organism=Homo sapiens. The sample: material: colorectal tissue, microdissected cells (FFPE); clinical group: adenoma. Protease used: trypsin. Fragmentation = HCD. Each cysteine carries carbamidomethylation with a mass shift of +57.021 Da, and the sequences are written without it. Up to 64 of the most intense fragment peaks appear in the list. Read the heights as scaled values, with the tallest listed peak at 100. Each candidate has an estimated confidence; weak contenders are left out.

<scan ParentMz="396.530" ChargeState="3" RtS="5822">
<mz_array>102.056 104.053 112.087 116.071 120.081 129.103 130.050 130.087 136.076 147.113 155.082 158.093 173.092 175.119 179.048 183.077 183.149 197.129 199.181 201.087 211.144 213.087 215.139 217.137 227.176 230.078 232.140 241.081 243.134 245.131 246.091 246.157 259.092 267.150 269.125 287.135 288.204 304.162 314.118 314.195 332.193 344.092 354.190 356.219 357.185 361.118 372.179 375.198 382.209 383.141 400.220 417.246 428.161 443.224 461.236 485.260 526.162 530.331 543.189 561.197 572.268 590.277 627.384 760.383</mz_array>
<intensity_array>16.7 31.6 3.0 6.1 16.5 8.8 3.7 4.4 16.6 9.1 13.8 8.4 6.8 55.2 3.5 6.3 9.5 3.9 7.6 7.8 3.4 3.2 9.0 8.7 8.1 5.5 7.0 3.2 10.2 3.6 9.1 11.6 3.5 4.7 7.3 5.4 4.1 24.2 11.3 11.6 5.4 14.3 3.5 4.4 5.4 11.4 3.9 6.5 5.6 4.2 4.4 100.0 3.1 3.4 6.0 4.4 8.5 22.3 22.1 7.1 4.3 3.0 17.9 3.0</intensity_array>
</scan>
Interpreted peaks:
ion	m/z
a1	102.056
imm. M	104.053
imm. R-NH3	112.087
y1-NH3	158.093
a2	173.092
y1	175.119
b2-H2O	183.077
int(PL-CO)	183.149
int(LL-CO)	199.181
b2	201.087
int(PL)	211.144
int(DP)	213.087
int(LE-CO)	215.139
int(LL)	227.176
int(ND)	230.078
int(LE)	243.134
int(MN)	246.091
y2-NH3	287.135
y2	304.162
b3-H2O	314.118
y5++	314.195
int(LLE)	356.219
int(MND)	361.118
y3-NH3	400.220
y3	417.246
b4-H2O	428.161
y4	530.331
b5-H2O	543.189
b5	561.197
y5	627.384
Best candidate: EAMNDPLLER
ID confidence: 99%
Mods: none
Monoisotopic mass: 1186.5652 Da
Matched intensity: 67%
Source protein: ATP-dependent RNA helicase DHX15 (DHX15, O43143)
Residues: 244-253